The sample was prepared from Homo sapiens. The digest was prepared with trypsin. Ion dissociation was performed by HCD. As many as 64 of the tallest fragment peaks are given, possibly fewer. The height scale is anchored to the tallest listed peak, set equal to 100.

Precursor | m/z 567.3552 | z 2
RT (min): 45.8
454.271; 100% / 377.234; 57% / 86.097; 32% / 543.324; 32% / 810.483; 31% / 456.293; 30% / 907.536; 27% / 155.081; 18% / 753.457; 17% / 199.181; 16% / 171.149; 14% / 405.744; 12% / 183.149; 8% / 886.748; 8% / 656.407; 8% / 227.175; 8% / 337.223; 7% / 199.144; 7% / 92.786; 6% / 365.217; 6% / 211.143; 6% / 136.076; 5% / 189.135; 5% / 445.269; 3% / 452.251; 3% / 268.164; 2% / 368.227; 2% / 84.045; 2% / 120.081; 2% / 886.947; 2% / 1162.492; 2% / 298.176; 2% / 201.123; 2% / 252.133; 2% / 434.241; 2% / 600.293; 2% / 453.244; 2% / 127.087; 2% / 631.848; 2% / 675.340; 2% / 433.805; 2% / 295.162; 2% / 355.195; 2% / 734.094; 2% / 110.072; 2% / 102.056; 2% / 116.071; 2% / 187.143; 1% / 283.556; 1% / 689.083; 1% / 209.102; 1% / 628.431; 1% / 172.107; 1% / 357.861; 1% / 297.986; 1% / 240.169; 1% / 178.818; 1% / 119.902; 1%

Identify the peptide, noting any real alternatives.
LIPGPLSPVAR(+14.02)
ID confidence: high

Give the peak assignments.
86.097  immonium L/I
127.087  int. PG-CO
155.081  int. PG
172.107  y1-NH3
183.149  int. IP-CO
189.135  y1
199.181  a2
201.123  int. LS
211.143  int. IP
227.175  b2
252.133  int. PGP
268.164  int. IPG
298.176  int. PLS
355.195  int. GPLS
365.217  int. IPGP
368.227  y7-H2O^2
377.234  y7^2
405.744  y8^2
445.269  y9-H2O^2
452.251  int. PGPLS
454.271  y9^2
456.293  y4
543.324  y5
656.407  y6
753.457  y7
810.483  y8
907.536  y9

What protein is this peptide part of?
Protein PRRC2A (PRRC2A, P48634), residues 1213 to 1223.